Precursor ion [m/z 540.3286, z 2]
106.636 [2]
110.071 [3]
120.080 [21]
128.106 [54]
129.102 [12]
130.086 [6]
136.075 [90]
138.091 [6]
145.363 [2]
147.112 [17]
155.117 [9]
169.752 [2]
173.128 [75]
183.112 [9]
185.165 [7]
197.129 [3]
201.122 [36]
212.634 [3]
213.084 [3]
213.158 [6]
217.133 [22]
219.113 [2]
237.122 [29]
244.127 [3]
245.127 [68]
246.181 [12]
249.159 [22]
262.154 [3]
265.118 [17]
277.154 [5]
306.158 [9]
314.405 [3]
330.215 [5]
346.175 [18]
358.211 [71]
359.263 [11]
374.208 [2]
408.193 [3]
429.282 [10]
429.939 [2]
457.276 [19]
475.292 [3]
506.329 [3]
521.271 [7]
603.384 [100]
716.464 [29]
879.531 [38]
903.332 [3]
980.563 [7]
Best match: VTYLPFIVK (99%)
Mods: none | Calculated mass: 1078.6427 Da | Precursor mass error: -0.0 ppm | Share of listed intensity explained: 85% | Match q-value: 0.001 | Neutral mass: 1078.643 Da
Peak identities: 147.112 -> y1 +K, 246.181 -> y2 +V, 359.263 -> y3 +I, 506.329 -> y4 +F, 603.384 -> y5 +P, 716.464 -> y6 +L, 879.531 -> y7 +Y, 980.563 -> y8 +T, 201.122 -> b2 +VT, 129.102 -> y1-18, 130.086 -> y1-17, 183.112 -> b2-18, 346.175 -> b3-18, 173.128 -> a2, 185.165 -> IV-28 internal, 213.158 -> IV internal, 217.133 -> PF-28 internal, 237.122 -> TY-28 internal, 245.127 -> PF internal, 249.159 -> YL-28 internal, 265.118 -> TY internal, 277.154 -> YL internal, 358.211 -> LPF internal, 374.208 -> YLP internal, 457.276 -> PFIV internal, 521.271 -> YLPF internal, 120.080 -> F immonium, 136.075 -> Y immonium

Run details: Peptides were produced with trypsin as the protease. MS instrument: Q Exactive. Fragments with a clear isotope pattern were recalculated as singly charged ions.